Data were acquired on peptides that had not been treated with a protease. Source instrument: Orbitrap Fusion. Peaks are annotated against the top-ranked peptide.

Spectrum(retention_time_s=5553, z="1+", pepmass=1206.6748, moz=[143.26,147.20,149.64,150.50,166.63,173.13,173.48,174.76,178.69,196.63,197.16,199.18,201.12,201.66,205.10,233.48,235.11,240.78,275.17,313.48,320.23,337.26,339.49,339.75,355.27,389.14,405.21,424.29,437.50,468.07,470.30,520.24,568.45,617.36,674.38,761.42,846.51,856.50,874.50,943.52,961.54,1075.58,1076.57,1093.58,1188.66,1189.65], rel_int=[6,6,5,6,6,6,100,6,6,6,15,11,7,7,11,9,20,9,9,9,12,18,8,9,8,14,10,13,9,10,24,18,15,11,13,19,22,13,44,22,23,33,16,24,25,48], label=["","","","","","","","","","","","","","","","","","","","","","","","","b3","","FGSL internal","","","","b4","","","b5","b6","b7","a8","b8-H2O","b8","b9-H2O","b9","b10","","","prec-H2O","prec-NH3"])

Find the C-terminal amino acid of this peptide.
Leucine or isoleucine, written L/I.

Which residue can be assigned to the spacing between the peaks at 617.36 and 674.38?
Gap of 57.02 observed, consistent with residue mass 57.02 for glycine (G).

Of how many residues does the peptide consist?
Peptide length = 11 residues.

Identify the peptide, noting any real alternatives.
KLLDFGSLSNL - 99%

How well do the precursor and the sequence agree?
Compared with the calculated m/z (1206.6729), the error amounts to +1.6 ppm.

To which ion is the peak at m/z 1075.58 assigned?
You are looking at b10 at m/z 1075.58, which corresponds to the first 10 residues (KLLDFGSLSN), charge 1+.